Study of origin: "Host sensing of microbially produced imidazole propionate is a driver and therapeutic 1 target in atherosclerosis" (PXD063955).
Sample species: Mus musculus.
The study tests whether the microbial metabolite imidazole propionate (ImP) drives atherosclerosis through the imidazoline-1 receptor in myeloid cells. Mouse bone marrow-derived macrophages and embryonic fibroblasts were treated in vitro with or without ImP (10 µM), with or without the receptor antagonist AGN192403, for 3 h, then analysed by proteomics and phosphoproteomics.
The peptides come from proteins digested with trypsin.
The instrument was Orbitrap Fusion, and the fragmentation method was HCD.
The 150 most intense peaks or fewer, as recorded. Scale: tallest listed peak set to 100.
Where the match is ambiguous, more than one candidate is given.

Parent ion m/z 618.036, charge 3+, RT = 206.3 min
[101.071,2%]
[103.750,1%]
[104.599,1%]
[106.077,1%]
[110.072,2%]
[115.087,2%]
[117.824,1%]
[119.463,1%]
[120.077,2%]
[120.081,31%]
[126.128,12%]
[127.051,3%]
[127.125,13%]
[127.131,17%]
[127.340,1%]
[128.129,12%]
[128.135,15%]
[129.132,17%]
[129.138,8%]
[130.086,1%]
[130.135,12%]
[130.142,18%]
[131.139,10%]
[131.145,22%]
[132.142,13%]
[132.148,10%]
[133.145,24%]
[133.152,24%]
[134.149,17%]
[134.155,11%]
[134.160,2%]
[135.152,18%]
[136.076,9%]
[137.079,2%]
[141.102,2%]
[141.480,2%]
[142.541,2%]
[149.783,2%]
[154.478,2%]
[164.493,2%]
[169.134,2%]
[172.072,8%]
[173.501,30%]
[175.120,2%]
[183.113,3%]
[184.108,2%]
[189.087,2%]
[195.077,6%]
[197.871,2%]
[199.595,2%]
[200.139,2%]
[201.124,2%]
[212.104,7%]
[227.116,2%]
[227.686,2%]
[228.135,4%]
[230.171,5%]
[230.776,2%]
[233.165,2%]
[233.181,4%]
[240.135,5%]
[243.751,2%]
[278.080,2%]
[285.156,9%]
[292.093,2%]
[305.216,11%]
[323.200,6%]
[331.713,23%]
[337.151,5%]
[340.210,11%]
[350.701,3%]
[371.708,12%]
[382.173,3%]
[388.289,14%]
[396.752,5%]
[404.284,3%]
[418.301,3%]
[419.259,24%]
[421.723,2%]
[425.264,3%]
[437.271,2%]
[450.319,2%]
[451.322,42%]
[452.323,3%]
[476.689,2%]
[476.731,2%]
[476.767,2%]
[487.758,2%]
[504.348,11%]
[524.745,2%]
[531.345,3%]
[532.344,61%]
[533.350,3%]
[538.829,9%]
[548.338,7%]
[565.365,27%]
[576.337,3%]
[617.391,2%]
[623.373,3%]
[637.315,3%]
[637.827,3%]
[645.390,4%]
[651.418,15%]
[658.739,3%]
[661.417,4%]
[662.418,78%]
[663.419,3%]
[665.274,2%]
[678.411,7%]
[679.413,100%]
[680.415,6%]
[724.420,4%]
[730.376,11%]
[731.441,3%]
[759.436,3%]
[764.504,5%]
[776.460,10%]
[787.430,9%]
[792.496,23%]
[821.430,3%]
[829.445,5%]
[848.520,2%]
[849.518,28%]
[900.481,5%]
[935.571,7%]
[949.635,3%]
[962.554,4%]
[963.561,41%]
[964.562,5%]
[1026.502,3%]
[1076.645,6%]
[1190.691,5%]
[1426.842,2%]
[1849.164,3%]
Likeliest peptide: [TMTpro]-NLFIGNLNPNK[TMTpro]
Assignment confidence: very strong
Other candidates: none close
Chemical formula: C72[13C]14H140N18[15N]4O22
Share of listed intensity explained: 75%
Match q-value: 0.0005
Species: Mus musculus
Observed mass: 1851.086 Da
Peptide ends: one end was not made by the enzyme
Annotated peaks: 120.081: imm F; 126.128: reporter ion; 127.125: reporter ion; 127.131: reporter ion; 128.129: reporter ion; 128.135: reporter ion; 129.132: reporter ion; 129.138: reporter ion; 130.135: reporter ion; 130.142: reporter ion; 131.139: reporter ion; 131.145: reporter ion; 132.142: reporter ion; 132.148: reporter ion; 133.145: reporter ion; 133.152: reporter ion; 134.149: reporter ion; 134.155: reporter ion; 134.160: reporter ion; 135.152: reporter ion; 172.072: int(GN); 184.108: int(NP-CO); 200.139: int(NL-CO); 212.104: int(NP); 228.135: int(NL); 285.156: int(IGN); 305.216: whole tag; 323.200: y3-NH3++; 331.713: y3++; 419.259: b1; 451.322: y1; 452.323: y1 isotope; 504.348: a2; 532.344: b2; 533.350: b2 isotope; 548.338: y2-NH3; 565.365: y2; 645.390: y3-NH3; 651.418: a3; 662.418: y3; 663.419: y3 isotope; 679.413: b3; 680.415: b3 isotope; 759.436: y4-NH3; 764.504: a4; 776.460: y4; 792.496: b4; 849.518: b5; 935.571: a6; 963.561: b6; 964.562: b6 isotope; 1076.645: b7; 1190.691: b8